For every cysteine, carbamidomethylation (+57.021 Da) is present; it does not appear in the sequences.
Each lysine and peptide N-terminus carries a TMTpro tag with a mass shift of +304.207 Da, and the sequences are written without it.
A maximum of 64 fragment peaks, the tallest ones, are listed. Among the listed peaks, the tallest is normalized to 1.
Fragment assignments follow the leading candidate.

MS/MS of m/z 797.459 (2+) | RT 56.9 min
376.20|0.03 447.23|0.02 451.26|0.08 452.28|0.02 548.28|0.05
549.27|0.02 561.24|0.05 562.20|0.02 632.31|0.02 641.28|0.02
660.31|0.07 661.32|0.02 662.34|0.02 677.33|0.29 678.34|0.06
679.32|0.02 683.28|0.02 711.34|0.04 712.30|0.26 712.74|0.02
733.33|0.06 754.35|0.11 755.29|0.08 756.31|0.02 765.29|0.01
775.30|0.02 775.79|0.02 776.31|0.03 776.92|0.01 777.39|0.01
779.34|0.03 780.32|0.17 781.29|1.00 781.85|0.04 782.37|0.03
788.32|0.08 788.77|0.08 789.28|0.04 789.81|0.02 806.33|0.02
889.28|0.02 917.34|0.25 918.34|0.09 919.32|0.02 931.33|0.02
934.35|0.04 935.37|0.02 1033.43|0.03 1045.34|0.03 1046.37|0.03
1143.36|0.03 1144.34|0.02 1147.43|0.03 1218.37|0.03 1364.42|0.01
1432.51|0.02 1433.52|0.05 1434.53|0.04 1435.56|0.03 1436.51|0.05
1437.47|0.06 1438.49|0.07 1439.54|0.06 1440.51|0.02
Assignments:
ion	m/z
y_3	677.33
b_6	917.34
b_6 M+1	918.34
y_1	451.26
y_3 M+1	678.34
b_3	561.24
y_5	934.35
y_6	1033.43
b_1	376.20
y_7	1147.43
y_1 M+1	452.28
b_2	447.23
y_5 M+1	935.37
Shortlist:
#1 AANVQEPEK: 0.99
Calculated mass: 1592.9019 Da
Matched intensity: 25%
Protein match: Ribosomal RNA processing protein 1 homolog A (RRP1, P56182)
Protein positions: 447-455
Observed mass: 1592.903 Da

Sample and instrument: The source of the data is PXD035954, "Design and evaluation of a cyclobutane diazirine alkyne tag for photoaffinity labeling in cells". The sample comes from Homo sapiens. This study develops PALBOX, a cyclobutane diazirine alkyne photoaffinity tag with reduced pH-dependent labeling, and tests it on small molecule probes in human cells. Mass spectrometry was used to identify labeled proteins and to map probe binding sites, for example on cereblon. The protease here was trypsin. Acquisition: CID on Orbitrap Fusion Lumos. Low-resolution MS/MS; allow 0.5 m/z on fragment masses.